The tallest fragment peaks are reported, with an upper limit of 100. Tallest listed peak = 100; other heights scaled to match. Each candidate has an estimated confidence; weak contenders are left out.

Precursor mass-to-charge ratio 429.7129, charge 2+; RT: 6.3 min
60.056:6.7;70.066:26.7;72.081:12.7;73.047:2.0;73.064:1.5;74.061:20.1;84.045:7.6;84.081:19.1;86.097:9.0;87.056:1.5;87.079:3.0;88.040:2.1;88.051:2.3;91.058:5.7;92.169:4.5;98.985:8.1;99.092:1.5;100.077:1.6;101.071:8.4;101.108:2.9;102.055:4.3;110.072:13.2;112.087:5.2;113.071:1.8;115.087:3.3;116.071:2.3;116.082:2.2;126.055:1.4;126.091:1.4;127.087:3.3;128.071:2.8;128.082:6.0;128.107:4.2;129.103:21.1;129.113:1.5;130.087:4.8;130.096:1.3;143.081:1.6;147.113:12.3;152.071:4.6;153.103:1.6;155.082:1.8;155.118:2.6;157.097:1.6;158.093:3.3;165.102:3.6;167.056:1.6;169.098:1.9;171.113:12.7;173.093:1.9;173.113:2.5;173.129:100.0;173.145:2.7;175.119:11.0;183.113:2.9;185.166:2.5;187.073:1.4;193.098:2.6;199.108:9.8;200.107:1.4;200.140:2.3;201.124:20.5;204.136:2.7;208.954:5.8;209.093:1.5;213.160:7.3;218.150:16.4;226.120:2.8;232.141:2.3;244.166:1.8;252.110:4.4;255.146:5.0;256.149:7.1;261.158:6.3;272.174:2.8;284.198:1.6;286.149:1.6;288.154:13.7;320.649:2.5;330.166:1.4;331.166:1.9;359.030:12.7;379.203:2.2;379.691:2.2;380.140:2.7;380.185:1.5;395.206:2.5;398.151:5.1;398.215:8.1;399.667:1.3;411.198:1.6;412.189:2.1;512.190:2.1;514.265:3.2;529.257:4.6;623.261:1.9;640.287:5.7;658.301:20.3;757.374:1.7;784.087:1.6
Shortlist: {"TVEMHNK": "confident, 99%"}
Theoretical neutral mass: 857.4065 Da
Mass error: +5.5 ppm
Intensity explained: 50%
From protein: Hexokinase-1 (Hk1, P17710)
Location: 608-614
Taxon: Mus musculus
Residues the ladder does not order: none
Explained peaks: 72.081: imm(V), 74.061: a1, 84.045: imm(E-18), 84.081: imm(K-17), 87.056: imm(N), 101.108: imm(K), 102.055: imm(E), 110.072: imm(H), 129.103: y1-18, 130.087: y1-17, 147.113: y1, 173.129: a2, 183.113: b2-18, 201.124: b2, 261.158: y2, 320.649: y5-18^2+, 330.166: b3, 380.140: internal-EMH-18, 398.151: internal-EMH, 398.215: y3, 512.190: internal-EMHN, 529.257: y4, 640.287: y5-18, 658.301: y5, 757.374: y6

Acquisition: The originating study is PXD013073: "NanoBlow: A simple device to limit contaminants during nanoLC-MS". Sample species: Mus musculus. Conditions of this sample: material: brain tryptic digest; dose: 100 ng peptide injected. Enzymatic digestion was performed using trypsin. Acquired on Q Exactive with HCD.